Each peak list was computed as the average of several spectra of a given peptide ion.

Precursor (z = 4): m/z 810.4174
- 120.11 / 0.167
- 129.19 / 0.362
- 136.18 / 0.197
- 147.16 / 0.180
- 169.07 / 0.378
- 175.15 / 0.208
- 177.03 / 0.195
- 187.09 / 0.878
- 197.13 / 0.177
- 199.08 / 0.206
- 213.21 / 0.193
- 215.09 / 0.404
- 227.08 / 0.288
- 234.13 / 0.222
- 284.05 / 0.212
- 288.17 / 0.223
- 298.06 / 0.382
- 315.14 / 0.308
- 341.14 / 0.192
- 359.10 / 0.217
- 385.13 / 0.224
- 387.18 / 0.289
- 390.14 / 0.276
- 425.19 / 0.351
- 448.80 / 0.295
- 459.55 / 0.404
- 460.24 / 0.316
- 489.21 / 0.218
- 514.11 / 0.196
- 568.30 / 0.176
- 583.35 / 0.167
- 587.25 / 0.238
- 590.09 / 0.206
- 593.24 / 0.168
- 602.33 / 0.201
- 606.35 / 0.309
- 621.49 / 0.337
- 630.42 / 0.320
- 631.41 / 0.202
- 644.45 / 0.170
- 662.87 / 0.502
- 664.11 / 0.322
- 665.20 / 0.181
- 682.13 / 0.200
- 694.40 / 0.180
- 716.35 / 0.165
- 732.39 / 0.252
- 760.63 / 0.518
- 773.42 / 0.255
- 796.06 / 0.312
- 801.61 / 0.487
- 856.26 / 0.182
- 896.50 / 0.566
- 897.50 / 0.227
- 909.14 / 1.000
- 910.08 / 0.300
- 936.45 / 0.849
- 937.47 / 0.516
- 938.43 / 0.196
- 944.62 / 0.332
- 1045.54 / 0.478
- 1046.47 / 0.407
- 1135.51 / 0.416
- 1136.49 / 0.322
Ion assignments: 129.19 y1-H2O | 147.16 y1 | 288.17 b3 | 315.14 y3 | 387.18 b4 | 425.19 y4-H2O | 448.80 y9++ | 514.11 y5 | 587.25 b6 | 606.35 y19+++ | 760.63 y16++ or b16++ | 796.06 y17++ | 856.26 b9 | 896.50 y9 | 897.50 y9 iso1 | 909.14 y19++ or b19++ | 944.62 y20++ or b20++ | 1135.51 y12 | 1136.49 y12 iso1
Interpretation: ATDVAETPAPLVDAAPEAPADTPAAPAVDAKPAK
Assignment confidence: 90%
PTMs: none
Calculated mass: 3237.6405 Da
Explained intensity: 33%
Residues whose order the peaks leave open: A1-D3, A5-E6, T7-A9, P10-A15, P16-E17, A18-T22, P23-A25, P26-D29, A30-K31, P32-A33

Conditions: The sample derives from Zea mays. Fragmented by HCD. Low-resolution MS/MS; allow 0.5 m/z on fragment masses.